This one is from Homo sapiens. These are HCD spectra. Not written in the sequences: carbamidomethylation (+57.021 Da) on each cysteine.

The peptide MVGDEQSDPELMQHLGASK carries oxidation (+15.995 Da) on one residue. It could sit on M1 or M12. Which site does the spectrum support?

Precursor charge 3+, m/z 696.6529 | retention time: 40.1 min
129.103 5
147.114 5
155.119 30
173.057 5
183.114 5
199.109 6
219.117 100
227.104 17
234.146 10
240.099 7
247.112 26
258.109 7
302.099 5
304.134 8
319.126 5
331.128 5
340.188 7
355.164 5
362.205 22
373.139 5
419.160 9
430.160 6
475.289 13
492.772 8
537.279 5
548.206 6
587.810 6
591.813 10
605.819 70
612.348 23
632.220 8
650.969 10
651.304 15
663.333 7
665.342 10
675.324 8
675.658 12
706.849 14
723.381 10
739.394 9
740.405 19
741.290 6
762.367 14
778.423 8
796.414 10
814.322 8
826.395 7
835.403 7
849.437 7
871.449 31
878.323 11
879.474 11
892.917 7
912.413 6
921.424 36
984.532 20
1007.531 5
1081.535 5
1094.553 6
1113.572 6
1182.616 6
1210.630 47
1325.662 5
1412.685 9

The modification is located at M1, i.e. M(+15.99)VGDEQSDPELMQHLGASK. Looking at y11^2+ at 605.819, y17^2+ at 921.424 and y11 at 1210.630, the match is with M1, not with M12.

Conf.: 99%
Annotated peaks: 147.114 = y1, 234.146 = y2, 362.205 = y4, 475.289 = y5, 612.348 = y6, 740.405 = y7, 871.449 = y8, 984.532 = y9, 492.772 = y9^2+, 1113.572 = y10, 1210.630 = y11, 605.819 = y11^2+, 1325.662 = y12, 663.333 = y12^2+, 1412.685 = y13, 706.849 = y13^2+, 835.403 = y15^2+, 892.917 = y16^2+, 921.424 = y17^2+, 247.112 = b2, 304.134 = b3, 419.160 = b4, 548.206 = b5, 878.323 = b8, 129.103 = y1-H2O, 723.381 = y7-NH3, 762.367 = y14-NH3^2+, 826.395 = y15-H2O^2+, 912.413 = y17-H2O^2+, 183.114 = b2-CH4SO, 355.164 = b4-CH4SO, 814.322 = b8-CH4SO, 219.117 = a2, 675.324 = precursor-CH4SO^3+, 173.057 = int GD, 199.109 = int PE-CO, 227.104 = int PE, 240.099 = int EQ-H2O, 258.109 = int EQ, 302.099 = int GDE, 331.128 = int QSD, 340.188 = int PEL, 373.139 = int DEQ, 430.160 = int GDEQ, 675.658 = precursor-CH4SO^3+ isotope